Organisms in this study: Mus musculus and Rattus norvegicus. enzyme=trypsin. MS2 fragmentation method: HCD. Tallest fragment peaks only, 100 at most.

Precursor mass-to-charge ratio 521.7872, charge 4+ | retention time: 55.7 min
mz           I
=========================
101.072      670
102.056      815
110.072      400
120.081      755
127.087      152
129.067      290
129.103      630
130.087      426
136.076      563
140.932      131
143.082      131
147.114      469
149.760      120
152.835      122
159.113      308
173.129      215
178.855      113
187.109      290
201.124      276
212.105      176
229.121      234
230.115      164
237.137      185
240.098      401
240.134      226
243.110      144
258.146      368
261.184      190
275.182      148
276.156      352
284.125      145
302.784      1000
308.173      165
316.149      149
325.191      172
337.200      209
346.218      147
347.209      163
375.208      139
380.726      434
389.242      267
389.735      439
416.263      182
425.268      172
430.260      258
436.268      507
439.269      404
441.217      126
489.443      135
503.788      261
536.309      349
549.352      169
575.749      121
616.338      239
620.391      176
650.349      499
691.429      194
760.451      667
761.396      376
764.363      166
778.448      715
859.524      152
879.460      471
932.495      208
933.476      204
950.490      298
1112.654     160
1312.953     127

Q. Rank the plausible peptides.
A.
1) KAHVLAASVEQATQNFLEK (99%)

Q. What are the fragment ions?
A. 101.07 Imm-Q, 102.06 Imm-E, 110.07 Imm-H, 120.08 Imm-F, 129.10 y1-H2O, 130.09 y1-NH3, 143.08 int. AA, 147.11 y1, 159.11 int. SV-CO, 187.11 int. SV, 201.12 int. VE-CO, 212.11 int. TQ-H2O, 229.12 int. VE, 230.12 int. TQ, 237.14 int. HV, 243.11 int. QN, 258.15 y2-H2O, 275.18 b5^2, 276.16 y2, 308.17 int. AHV, 316.15 int. SVE, 337.20 b3, 346.22 b7^2, 380.73 b8-H2O^2, 389.24 y3, 389.74 b8^2, 430.26 b9-H2O^2, 436.27 b4, 439.27 b9^2, 503.79 b10^2, 536.31 y4, 549.35 b5, 620.39 b6, 650.35 y5, 691.43 b7, 760.45 b8-H2O, 859.52 b9-H2O, 879.46 y7, 932.50 y8-H2O, 933.48 y8-NH3, 950.49 y8

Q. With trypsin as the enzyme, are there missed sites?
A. missed=1; after K1.